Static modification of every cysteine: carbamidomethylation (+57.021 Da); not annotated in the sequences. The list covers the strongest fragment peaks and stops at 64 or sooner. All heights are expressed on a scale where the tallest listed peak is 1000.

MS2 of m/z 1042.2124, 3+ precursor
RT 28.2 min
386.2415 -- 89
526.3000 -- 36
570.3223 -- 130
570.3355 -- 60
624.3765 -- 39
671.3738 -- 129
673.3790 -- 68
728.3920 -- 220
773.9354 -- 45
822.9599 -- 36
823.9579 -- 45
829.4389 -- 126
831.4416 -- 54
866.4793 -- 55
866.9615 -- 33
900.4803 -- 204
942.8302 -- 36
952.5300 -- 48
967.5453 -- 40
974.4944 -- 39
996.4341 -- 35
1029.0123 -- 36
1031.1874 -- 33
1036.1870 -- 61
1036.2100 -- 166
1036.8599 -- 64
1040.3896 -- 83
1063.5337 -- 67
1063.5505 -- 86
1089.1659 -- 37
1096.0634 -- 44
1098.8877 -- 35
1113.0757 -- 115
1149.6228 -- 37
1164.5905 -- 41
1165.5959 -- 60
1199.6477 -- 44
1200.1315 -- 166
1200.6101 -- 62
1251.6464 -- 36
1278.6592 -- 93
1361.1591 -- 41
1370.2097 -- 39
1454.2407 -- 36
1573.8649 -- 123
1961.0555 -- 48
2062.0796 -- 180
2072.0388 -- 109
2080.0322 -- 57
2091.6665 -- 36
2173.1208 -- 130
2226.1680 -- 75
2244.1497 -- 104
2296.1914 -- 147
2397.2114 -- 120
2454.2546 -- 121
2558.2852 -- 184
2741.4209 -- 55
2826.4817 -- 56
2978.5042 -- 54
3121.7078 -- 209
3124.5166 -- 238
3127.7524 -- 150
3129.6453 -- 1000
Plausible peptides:
1. VAEPVKQEAPKPVEAASTQTYATGTPSPAAK, 99%
Theoretical neutral mass: 3123.6088 Da
Error: +2.1 ppm
Intensity explained: 42%
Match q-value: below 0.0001
Protein: Dihydrolipoyllysine-residue succinyltransferase component of 2-oxoglutarate dehydrogenase complex (D1632_12020, A0A3M7L6J6)
Position in protein: 101-131
Protein's organism: Chryseobacterium nematophagum
Neutral mass: 3123.615 Da
Fragment matches: {"386.2415": "y4", "570.3223": "y6", "671.3738": "y7", "728.3920": "y8", "829.4389": "y9", "900.4803": "y10", "1063.5337": "y11", "1164.5905": "y12", "974.4944": "y20^2", "2173.1208": "y22", "2244.1497": "y23", "624.3765": "b6", "1573.8649": "b15", "822.9599": "b16^2", "866.4793": "b17^2", "1961.0555": "b19", "2062.0796": "b20", "1113.0757": "b21^2", "2296.1914": "b22", "2397.2114": "b23", "2454.2546": "b24", "1370.2097": "b27^2", "1454.2407": "b29^2", "2978.5042": "b30", "2226.1680": "y23-H2O", "1036.2100": "precursor-H2O^3"}

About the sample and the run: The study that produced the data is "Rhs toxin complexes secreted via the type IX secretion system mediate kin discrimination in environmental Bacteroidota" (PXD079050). The sample analysed here came from Chryseobacterium nematophagum. Recorded for this sample: material: culture supernatant (secreted proteins); genotype: wild type; time: overnight culture; extract: TCA precipitation. The sample was digested using trypsin. Tandem mass spectra were obtained on timsTOF HT.